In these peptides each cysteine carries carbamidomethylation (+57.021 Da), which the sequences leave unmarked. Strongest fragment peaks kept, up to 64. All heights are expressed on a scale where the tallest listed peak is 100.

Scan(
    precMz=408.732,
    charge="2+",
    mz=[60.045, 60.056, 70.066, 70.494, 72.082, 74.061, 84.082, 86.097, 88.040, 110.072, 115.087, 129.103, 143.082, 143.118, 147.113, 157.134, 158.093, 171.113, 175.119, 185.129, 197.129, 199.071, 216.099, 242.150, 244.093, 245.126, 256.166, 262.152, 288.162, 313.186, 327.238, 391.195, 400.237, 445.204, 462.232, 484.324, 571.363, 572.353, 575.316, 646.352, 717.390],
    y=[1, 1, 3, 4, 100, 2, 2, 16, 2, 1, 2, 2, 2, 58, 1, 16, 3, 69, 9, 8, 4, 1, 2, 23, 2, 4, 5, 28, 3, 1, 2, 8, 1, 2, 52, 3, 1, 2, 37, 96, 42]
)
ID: VAALAESR
Conf.: high
Bond coverage: 7 of 7
Stretches of unproven order: none
Fragment matches:
  60.045 S immonium
  72.082 V immonium
  86.097 L/I immonium
  115.087 internal AA-CO
  143.082 internal AA
  143.118 a2
  157.134 internal AL-CO
  158.093 y1-NH3
  171.113 b2
  175.119 y1
  185.129 internal AL
  242.150 b3
  245.126 y2-NH3
  256.166 internal AAL
  262.152 y2
  288.162 y5^2
  391.195 y3
  445.204 y4-NH3
  462.232 y4
  575.316 y5
  646.352 y6
  717.390 y7

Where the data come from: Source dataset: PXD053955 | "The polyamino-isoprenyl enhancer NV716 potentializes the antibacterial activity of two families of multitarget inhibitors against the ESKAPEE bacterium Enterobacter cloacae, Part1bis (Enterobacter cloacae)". Species sampled: Enterobacter cloacae. The sample: strain: ATCC 23355; material: cell lysate; extract: streptavidin enrichment of click-labelled proteins. Proteins were digested with trypsin. The spectra were recorded on Q Exactive Plus. Note that fragments of known charge are reported as if singly charged.